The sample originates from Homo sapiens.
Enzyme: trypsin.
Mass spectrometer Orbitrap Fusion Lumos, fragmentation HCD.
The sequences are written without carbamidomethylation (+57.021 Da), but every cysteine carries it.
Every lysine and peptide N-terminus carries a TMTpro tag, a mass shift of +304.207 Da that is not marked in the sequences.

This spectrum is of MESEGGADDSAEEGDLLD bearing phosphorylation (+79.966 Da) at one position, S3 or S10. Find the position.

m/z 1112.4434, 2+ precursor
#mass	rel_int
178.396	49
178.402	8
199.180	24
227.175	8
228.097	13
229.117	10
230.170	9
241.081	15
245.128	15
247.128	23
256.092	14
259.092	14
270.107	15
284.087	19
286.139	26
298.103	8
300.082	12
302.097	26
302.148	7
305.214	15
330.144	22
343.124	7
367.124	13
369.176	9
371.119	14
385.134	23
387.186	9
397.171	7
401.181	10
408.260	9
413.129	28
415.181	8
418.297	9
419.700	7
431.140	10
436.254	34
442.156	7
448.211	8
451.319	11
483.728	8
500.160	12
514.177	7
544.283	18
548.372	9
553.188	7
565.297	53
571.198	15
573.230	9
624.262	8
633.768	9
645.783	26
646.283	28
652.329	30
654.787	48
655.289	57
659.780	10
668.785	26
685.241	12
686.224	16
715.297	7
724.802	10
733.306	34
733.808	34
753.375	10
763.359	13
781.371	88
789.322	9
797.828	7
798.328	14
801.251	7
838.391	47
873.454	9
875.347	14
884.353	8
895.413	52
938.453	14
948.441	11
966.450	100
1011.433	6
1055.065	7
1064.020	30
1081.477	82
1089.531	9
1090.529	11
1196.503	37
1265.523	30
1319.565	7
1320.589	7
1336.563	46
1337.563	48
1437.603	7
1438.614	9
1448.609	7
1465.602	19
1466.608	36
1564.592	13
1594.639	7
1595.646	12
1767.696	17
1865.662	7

With the modification on S10 there is a fit to b4 at 781.371, b7 at 966.450 and b8 at 1081.477; with it on S3 there is not. Site assignment: S10 (MESEGGADDS[Phospho]AEEGDLLD).

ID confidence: almost certain
Explained peaks:
ion	m/z
y2-18	229.117
y2	247.128
int. GDL	286.139
int. ADD	302.097
tag ion	305.214
a1	408.260
int. EGDL	415.181
int. EEGD	431.140
b1	436.254
b2	565.297
b3	652.329
a4	753.375
b4-18	763.359
b4	781.371
b5	838.391
b6	895.413
a7	938.453
b7-18	948.441
b7	966.450
b8	1081.477
b9	1196.503
b10-98	1265.523
b11-98	1336.563
b11-98 13C	1337.563
b12-98	1465.602
b13-98	1594.639
b13-98 13C	1595.646